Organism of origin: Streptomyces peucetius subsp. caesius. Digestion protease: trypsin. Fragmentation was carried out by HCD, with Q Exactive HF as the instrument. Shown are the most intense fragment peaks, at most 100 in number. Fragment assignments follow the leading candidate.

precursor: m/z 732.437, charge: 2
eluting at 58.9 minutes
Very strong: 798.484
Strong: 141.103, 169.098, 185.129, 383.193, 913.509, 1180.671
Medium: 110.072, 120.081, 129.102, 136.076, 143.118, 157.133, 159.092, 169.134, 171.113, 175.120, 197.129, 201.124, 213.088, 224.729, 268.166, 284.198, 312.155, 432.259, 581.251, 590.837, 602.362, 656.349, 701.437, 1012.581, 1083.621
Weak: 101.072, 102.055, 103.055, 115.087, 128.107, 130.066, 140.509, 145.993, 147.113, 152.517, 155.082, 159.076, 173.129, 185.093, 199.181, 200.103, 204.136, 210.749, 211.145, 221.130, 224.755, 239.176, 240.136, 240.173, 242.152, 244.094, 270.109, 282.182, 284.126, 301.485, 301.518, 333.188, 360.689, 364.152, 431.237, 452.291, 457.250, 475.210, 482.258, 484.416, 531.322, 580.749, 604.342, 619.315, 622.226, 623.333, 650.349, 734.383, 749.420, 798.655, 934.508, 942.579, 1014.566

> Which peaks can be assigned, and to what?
[(798.484, "y8"), (169.098, "PA internal"), (185.129, "b2"), (1180.671, "y12"), (383.193, "PAVD internal"), (913.509, "y9"), (141.103, "PA-CO internal"), (1012.581, "y10"), (268.166, "AVP internal"), (175.120, "y1"), (157.133, "a2"), (590.837, "y12++"), (143.118, "AV-CO internal"), (1083.621, "y11"), (602.362, "y6"), (169.134, "VP-CO internal"), (197.129, "VP internal"), (284.198, "b3"), (171.113, "AV internal"), (432.259, "y4"), (701.437, "y7"), (213.088, "DP internal"), (201.124, "VT internal"), (312.155, "VDP internal"), (185.093, "DP-CO internal"), (333.188, "y3"), (173.129, "VT-CO internal"), (531.322, "y5"), (452.291, "b5"), (159.076, "TG internal")]

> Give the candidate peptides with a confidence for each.
LAVPAVDPVAVVTGR
Assignment confidence: confident, 99%

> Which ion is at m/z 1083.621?
m/z 1083.621 is y11: the last 11 residues (AVDPVAVVTGR), charge 1+.

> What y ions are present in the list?
y1, y3, y4, y5, y6, y7, y8, y9, y10, y11 and y12.

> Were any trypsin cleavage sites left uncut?
None were missed.